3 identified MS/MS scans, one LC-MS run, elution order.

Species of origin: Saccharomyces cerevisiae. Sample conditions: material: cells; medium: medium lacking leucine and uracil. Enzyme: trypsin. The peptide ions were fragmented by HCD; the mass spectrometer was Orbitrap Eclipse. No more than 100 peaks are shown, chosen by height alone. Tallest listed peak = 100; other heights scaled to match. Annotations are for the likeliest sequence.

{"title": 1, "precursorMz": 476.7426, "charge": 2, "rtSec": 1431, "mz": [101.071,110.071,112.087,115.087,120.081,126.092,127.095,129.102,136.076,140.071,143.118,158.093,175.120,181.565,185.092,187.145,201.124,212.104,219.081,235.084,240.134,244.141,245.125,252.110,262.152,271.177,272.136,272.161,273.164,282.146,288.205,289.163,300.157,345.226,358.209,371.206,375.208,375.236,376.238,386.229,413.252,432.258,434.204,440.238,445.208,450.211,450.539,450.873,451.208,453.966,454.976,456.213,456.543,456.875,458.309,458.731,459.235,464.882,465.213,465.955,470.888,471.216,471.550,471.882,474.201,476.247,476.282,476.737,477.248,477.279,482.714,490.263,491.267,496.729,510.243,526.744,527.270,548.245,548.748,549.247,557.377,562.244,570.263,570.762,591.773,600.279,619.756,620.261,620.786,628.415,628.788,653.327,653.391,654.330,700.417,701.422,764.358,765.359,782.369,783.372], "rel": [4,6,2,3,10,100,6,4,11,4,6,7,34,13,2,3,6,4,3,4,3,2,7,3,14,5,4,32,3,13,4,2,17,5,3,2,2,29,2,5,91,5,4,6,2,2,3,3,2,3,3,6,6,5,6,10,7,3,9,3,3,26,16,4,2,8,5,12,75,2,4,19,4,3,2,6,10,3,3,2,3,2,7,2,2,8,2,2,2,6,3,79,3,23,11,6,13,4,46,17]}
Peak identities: 112.087 imm. R-NH3, 126.092 imm. K(ac)-NH3, 127.095 imm. K(ac)-NH3 isotope, 136.076 imm. Y, 143.118 a1, 158.093 y1-NH3, 175.120 y1, 244.141 y2-H2O, 245.125 y2-NH3, 262.152 y2, 272.161 a2, 273.164 a2 isotope, 282.146 b2-H2O, 300.157 b2, 358.209 y3-NH3, 375.236 y3, 376.238 y3 isotope, 445.208 b3-H2O, 490.263 y4, 491.267 y4 isotope, 653.327 y5, 654.330 y5 isotope, 764.358 y6-H2O, 765.359 y6-H2O isotope, 782.369 y6, 783.372 y6 isotope
Ranking: {"K[Acetyl]EYDLSR": 0.98}
Formula: C41H65N11O15
Theoretical neutral mass: 951.4662 Da
Mass error: +4.7 ppm
Cleavages seen: 6 of 6
Species: Saccharomyces cerevisiae
Precursor neutral mass: 951.471 Da
Order taken from the database: none

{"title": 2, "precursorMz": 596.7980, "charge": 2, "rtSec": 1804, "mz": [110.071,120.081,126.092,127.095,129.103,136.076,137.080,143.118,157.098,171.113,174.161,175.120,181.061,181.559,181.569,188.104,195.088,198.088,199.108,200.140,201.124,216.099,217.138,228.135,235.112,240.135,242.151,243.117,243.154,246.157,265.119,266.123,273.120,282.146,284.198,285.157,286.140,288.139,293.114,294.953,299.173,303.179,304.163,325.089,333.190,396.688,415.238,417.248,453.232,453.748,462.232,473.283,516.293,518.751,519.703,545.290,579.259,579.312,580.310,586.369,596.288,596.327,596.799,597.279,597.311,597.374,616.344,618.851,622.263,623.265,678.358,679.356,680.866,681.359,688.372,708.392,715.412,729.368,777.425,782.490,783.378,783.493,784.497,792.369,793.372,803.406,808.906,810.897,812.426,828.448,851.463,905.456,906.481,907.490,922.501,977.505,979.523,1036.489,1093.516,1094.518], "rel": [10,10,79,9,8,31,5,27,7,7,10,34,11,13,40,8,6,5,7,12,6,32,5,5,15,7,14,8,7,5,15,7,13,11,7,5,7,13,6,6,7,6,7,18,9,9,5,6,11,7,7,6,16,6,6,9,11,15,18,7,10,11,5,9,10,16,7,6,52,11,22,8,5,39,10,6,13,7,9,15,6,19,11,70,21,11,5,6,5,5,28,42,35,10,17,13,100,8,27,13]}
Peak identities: 126.092 imm. K(ac)-NH3, 127.095 imm. K(ac)-NH3 isotope, 129.103 a2, 143.118 imm. K(ac), 157.098 b2, 175.120 y1, 246.157 y2, 288.139 b3, 333.190 y3, 396.688 y6++, 415.238 internal MLK[Acetyl], 453.232 y7++, 462.232 y4, 518.751 y8++, 596.799 precursor++, 622.263 y5, 623.265 y5 isotope, 792.369 y6, 793.372 y6 isotope, 905.456 y7, 1036.489 y8, 1093.516 y9, 1094.518 y9 isotope
Ranking: {"VGMLK[Acetyl]C[Carbamidomethyl]ESAR": 0.99}
Formula: C48H85N15O16S2
Theoretical neutral mass: 1191.5740 Da
Mass error: +6.2 ppm
Cleavages seen: 9 of 9
Species: Saccharomyces cerevisiae
Precursor neutral mass: 1191.581 Da
Order taken from the database: none

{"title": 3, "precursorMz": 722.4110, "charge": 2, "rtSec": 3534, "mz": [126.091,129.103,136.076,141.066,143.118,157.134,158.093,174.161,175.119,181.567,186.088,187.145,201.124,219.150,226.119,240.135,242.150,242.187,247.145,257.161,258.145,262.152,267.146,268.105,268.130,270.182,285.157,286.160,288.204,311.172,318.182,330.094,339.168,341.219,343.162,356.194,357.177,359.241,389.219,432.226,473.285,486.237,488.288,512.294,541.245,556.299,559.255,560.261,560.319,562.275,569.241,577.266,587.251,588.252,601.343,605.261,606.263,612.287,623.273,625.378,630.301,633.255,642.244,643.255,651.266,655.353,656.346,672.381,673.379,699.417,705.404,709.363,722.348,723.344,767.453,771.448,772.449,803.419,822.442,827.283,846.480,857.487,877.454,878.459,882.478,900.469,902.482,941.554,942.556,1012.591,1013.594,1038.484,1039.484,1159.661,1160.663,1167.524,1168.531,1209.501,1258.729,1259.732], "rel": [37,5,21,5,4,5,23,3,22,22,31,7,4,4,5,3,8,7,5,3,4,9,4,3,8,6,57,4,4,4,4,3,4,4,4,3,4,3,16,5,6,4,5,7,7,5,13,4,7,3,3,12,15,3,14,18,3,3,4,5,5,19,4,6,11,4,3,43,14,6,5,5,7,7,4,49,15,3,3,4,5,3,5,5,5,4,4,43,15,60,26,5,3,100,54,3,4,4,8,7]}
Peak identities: 126.091 imm. K(ac)-NH3, 143.118 imm. K(ac), 158.093 a2, 175.119 y1, 186.088 b2, 219.150 internal VF-CO, 242.150 internal AK[Acetyl], 242.187 internal K[Acetyl]V-CO, 247.145 internal VF, 257.161 a3, 267.146 b3-H2O, 268.130 b3-NH3, 270.182 internal K[Acetyl]V, 285.157 b3, 286.160 b3 isotope, 288.204 y2, 318.182 internal AVF, 341.219 internal AK[Acetyl]V, 359.241 y3, 389.219 internal FAK[Acetyl], 432.226 b4, 473.285 y4, 486.237 b5-NH3, 488.288 internal VFAK[Acetyl], 601.343 y5, 655.353 b6-H2O, 656.346 b6-NH3, 672.381 y6, 673.379 y6 isotope, 771.448 y7, 772.449 y7 isotope, 941.554 y8, 942.556 y8 isotope, 1012.591 y9, 1013.594 y9 isotope, 1159.661 y10, 1160.663 y10 isotope, 1258.729 y11, 1259.732 y11 isotope
Ranking: {"NAVFAK[Acetyl]VAQNAIR": 0.99}
Formula: C64H106N20O18
Theoretical neutral mass: 1442.7994 Da
Mass error: +5.6 ppm
Cleavages seen: 11 of 12
Species: Saccharomyces cerevisiae
Precursor neutral mass: 1442.807 Da
Order taken from the database: N1-A2